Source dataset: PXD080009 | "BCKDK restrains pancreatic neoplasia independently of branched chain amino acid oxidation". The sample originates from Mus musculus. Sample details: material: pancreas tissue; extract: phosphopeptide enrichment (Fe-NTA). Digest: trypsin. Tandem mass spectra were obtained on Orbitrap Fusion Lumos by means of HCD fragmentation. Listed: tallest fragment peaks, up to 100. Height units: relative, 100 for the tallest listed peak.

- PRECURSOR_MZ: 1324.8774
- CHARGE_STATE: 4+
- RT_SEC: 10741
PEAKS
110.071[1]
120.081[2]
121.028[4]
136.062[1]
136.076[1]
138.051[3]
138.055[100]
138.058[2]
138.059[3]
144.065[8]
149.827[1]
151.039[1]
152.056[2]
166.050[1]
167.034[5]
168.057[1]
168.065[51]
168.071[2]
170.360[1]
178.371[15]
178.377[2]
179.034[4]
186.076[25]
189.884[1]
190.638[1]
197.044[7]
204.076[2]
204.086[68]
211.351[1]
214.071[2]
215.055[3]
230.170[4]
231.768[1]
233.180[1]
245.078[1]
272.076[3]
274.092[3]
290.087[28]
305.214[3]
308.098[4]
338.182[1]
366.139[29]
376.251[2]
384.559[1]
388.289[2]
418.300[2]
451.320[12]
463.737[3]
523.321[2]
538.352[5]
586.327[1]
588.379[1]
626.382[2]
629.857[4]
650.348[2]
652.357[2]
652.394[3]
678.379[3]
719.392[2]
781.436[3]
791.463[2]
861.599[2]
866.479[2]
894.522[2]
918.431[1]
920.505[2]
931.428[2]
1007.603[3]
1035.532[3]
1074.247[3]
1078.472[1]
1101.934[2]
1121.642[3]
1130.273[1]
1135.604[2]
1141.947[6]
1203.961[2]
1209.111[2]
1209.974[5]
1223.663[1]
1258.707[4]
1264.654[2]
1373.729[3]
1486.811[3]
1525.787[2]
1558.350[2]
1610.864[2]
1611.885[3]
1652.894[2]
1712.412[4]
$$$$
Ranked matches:
1. (+304.21)-AFEN(+2074.71)VTDLQWLILDHNLLENSK(+304.21) via the M+1 peak	fairly confident
PTMs: a TMTpro tag on the N-terminus, an N-glycan of composition HexNAc4Hex4NeuGc2 on N4 and a TMTpro tag on K22; Elemental formula: C212[13C]14H358N38[15N]4O101; Theoretical neutral mass: 5294.4520 Da; Bonds covered: 13 of 21; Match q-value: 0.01; Species: Mus musculus; Measured neutral mass: 5295.480 Da (M+1 peak); Residues the ladder does not order: N4-I12
Peaks accounted for: 110.071 = immonium H, 120.081 = immonium F, 138.055 = HexNAc fragment, 144.065 = HexNAc fragment, 168.065 = HexNAc-2H2O, 186.076 = HexNAc-H2O, 204.086 = HexNAc, 290.087 = NeuGc-H2O, 305.214 = cleaved tag, 308.098 = NeuGc, 366.139 = HexHexNAc, 376.251 = b1, 451.320 = y1, 523.321 = b2, 538.352 = y2, 629.857 = y8^2, 652.357 = b3, 652.394 = y3, 781.436 = y4, 894.522 = y5, 1007.603 = y6, 1074.247 = Y0^3, 1121.642 = y7, 1141.947 = Y1^3, 1258.707 = y8, 1373.729 = y9, 1486.811 = y10, 1610.864 = Y0^2, 1712.412 = Y1^2